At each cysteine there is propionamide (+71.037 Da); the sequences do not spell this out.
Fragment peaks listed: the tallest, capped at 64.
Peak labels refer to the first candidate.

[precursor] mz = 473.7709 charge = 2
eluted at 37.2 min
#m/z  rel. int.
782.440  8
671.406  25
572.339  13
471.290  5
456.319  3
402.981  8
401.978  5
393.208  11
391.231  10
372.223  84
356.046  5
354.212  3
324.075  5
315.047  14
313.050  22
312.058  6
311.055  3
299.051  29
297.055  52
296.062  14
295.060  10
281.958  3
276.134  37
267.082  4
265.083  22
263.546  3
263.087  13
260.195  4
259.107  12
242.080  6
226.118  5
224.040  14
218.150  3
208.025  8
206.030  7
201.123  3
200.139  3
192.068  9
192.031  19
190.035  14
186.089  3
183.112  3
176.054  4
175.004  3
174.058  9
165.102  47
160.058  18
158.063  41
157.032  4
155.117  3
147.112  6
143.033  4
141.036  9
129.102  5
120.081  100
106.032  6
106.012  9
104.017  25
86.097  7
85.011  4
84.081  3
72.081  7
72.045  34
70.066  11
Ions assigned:
y1	147.112
y2	218.150
y4	372.223
y5	471.290
y6	572.339
y7	671.406
b2	276.134
y1-18	129.102
y2-18	200.139
y2-17	201.123
y4-18	354.212
y8-17	782.440
y8-18^2+	391.231
b2-17	259.107
int PGA	226.118
P immonium	70.066
V immonium	72.081
K-17 immonium	84.081
F immonium	120.081
Best match: FQVTVPGAK (prob. 99%)
PTMs: none; Chemical formula: C44H71N11O12; Precursor error: -1.2 ppm; Intensity explained: 39%; Backbone bonds with an ion: 6 of 8

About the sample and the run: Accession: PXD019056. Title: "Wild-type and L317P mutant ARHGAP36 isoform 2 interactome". The sample comes from Mus musculus. Experimental condition: strain: NIH-3T3; material: fibroblast cells; treatment: retroviral transduction of ARHGAP36-LAP; time: 24 hours after transduction; medium: DMEM with 10% calf serum; extract: LAP tandem affinity purification (anti-GFP and S-protein beads), on-bead digest. The protease here was trypsin.